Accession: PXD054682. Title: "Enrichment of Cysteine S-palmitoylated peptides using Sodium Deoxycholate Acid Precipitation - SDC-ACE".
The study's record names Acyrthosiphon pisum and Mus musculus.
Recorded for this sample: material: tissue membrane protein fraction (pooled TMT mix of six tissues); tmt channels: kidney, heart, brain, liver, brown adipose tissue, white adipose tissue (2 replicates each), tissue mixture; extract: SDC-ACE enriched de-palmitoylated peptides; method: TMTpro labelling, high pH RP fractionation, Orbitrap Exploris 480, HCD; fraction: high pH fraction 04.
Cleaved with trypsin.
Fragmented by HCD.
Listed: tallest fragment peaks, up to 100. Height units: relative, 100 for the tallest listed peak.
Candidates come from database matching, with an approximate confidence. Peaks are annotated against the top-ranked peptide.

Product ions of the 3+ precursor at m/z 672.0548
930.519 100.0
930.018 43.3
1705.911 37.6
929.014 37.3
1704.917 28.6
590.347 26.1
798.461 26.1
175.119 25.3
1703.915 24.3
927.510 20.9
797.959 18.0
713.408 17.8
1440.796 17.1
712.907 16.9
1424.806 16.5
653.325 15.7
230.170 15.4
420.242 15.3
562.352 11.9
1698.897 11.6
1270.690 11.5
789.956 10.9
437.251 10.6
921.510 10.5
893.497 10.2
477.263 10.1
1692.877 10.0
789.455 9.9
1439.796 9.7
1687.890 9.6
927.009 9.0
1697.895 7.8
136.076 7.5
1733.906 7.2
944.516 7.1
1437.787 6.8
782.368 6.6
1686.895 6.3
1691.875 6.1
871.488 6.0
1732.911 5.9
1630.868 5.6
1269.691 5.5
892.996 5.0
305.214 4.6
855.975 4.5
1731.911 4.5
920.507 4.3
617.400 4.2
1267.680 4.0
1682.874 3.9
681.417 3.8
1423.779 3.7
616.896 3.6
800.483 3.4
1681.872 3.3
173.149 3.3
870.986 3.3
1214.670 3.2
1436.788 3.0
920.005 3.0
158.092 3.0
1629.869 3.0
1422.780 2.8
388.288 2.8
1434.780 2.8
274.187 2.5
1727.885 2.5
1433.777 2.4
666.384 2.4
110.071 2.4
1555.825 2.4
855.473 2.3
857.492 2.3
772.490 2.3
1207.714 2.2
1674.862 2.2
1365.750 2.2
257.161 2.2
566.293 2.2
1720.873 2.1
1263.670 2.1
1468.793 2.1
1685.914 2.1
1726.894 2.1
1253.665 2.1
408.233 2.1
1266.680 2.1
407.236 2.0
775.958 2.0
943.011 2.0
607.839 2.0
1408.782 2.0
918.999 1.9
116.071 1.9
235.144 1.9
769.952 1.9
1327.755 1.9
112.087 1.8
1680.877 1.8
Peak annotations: imm R-NH3 112.087; imm Y 136.076; y1-NH3 158.092; y1 175.119; y2-NH3 257.161; y2 274.187; intact tag 305.214; b1 420.242; y3 437.251; b2 477.263; a3 562.352; y4 566.293; b3 590.347; y7++ 607.839; b6++ 616.896; b6++ isotope 617.400; y5 653.325; parent-NH3+++ 666.384; b7++ 681.417; y9++ 712.907; y9++ isotope 713.408; a5 772.490; y6 782.368; b9++ 789.455; b9++ isotope 789.956; y11++ 797.959; y11++ isotope 798.461; b5 800.483; b10++ 870.986; b10++ isotope 871.488; y7 1214.670; y8 1327.755; y9 1424.806
Top candidate: (+304.21)-DGLPLK(+304.21)ESEYVR [high, 99%]
Molecular formula: C78[13C]14H150N18[15N]4O27 | Precursor mass error: +1.7 ppm | Explained intensity: 34% | Protein match: Titin (Ttn, A2ASS6) | Location: 29389-29400